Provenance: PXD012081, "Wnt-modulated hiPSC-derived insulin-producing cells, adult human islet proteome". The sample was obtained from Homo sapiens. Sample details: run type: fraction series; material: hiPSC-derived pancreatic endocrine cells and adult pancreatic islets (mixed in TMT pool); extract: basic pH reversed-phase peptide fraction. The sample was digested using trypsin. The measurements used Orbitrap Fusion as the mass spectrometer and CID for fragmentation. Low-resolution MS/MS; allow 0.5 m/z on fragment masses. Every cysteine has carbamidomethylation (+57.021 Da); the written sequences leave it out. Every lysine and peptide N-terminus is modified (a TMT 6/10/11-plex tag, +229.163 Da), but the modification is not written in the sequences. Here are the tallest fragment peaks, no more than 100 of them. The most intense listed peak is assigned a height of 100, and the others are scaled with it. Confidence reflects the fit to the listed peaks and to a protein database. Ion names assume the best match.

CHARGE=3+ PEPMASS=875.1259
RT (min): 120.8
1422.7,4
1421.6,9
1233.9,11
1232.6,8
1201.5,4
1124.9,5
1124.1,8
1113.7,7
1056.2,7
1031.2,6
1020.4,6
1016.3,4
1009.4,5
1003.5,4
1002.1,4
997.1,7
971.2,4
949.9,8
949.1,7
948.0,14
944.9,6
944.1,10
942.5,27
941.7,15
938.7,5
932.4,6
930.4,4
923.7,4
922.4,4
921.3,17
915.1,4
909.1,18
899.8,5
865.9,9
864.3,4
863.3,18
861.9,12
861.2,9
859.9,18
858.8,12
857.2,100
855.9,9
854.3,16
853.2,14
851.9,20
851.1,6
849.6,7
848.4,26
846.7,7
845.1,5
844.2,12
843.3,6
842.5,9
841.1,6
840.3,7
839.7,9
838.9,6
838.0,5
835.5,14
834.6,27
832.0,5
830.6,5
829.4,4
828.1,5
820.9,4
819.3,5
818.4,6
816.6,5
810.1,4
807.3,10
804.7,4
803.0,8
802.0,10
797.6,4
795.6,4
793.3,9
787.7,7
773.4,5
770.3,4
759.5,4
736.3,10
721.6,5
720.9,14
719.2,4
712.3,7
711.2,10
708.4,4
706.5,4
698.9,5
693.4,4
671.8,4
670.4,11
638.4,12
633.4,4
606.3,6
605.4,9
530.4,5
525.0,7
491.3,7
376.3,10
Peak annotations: 376.3 y1+, 491.3 y2+, 605.4 y3+, 670.4 b7++, 720.9 b8++, 736.3 y4+, 807.3 y5+, 838.0 y12++, 851.9 b10++, 909.1 b11++, 921.3 y6+, 922.4 y6+ M+1
Proposed peptide: KCMAVYQTYVNAMNDK
Confidence: almost certain
Elemental formula: C106[13C]12H190N25[15N]3O32S3; Calculated monoisotopic mass: 2622.3577 Da; Precursor error: -0.7 ppm; Bond coverage: 9 of 15; Protein: Cleavage and polyadenylation specificity factor subunit 3 (CPSF3, Q9UKF6); Protein's organism: Homo sapiens; Precursor neutral mass: 2622.356 Da